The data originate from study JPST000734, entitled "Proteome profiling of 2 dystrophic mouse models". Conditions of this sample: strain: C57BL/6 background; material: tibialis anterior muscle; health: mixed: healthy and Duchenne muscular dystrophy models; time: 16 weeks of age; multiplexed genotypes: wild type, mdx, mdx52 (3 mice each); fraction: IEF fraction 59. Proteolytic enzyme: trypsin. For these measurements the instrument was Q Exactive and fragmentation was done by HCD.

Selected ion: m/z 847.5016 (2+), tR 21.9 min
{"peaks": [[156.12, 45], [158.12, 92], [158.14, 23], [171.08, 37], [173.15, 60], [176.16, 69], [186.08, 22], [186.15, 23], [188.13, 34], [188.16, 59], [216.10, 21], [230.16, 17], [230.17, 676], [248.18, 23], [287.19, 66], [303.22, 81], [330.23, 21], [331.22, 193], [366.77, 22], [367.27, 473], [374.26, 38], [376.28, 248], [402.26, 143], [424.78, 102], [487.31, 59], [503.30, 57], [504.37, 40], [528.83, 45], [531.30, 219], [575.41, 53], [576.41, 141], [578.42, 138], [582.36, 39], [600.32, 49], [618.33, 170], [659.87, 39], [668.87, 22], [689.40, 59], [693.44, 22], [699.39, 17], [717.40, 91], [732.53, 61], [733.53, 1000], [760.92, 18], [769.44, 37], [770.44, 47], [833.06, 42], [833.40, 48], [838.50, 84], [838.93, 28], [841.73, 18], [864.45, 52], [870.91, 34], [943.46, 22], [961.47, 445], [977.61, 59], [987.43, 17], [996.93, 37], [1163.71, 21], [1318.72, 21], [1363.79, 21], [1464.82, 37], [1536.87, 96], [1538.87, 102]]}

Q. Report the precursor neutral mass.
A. Using (m/z − 1.00728) × 2, the mass is 1692.989 Da.

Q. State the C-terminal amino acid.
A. It is lysine (K).

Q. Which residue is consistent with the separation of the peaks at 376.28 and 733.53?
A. Observed difference: 357.25. Matching residue: lysine (K) with a TMT 6/10/11-plex tag. Residue mass: 357.26.

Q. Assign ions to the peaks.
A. tag ion at 230.17, a1 at 303.22, b1 at 331.22, a2 at 374.26, y1 at 376.28, b2 at 402.26, a3 at 503.30, b3 at 531.30, y6^2 at 582.36, b4-H2O at 600.32, b4 at 618.33, b8^2 at 659.87, a5 at 689.40, b5-H2O at 699.39, b5 at 717.40, y2 at 733.53, p-H2O^2 at 838.50, b7-H2O at 943.46, b7 at 961.47, y4 at 977.61, y6 at 1163.71, b8 at 1318.72, y8 at 1363.79

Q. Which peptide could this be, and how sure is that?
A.
- (+229.16)-TAESVEDK(+229.16)K(+229.16): 99%